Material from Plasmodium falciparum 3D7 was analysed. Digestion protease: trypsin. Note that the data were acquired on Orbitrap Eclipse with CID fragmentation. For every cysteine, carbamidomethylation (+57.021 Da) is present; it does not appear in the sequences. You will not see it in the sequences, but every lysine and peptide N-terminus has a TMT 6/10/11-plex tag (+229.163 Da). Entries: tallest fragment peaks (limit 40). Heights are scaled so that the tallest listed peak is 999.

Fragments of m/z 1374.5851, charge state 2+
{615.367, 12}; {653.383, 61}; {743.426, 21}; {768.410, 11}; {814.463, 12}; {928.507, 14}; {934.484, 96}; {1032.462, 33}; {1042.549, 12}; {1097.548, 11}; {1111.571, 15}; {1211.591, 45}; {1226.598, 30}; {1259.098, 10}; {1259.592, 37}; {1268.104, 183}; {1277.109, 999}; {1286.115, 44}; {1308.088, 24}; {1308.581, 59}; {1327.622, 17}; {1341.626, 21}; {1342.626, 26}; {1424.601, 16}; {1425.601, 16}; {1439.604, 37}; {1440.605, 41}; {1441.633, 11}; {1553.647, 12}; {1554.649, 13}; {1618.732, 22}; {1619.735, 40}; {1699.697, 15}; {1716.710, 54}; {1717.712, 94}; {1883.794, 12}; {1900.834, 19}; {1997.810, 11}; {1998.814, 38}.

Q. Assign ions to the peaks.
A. 934.484 y6-H3PO4; 1717.712 b13 M+1; 653.383 y3; 1716.710 b13; 1211.591 y8-H3PO4; 1440.605 b11 M+1; 1619.735 b13-H3PO4 M+1; 1439.604 b11; 1032.462 y6; 1226.598 b10-H3PO4; 1342.626 b11-H3PO4 M+1; 1618.732 b13-H3PO4; 743.426 b5; 1341.626 b11-H3PO4; 1425.601 y9 M+1; 1424.601 y9; 1111.571 b9-H3PO4; 1699.697 b13-NH3; 928.507 b7; 1554.649 b12 M+1; 1042.549 b8; 814.463 b6; 1553.647 b12; 615.367 b4; 1097.548 y7-H3PO4; 768.410 y4; 1997.810 b16-H3PO4; 1441.633 y10-H3PO4

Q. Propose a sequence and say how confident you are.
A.
* SNIAQANNS[+79.9663]DDNYPS[+79.9663]DYNK 0.99

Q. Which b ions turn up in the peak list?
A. b4, b5, b6, b7, b8, b11, b12 and b13.

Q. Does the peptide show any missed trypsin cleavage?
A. None.

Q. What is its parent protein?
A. Adenylyl cyclase beta (PF3D7_0802600, C0H4R1), residues 276 to 294.

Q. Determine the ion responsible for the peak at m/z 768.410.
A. The peak at m/z 768.410 belongs to y4, i.e. the last 4 residues (DYNK), charge 1+.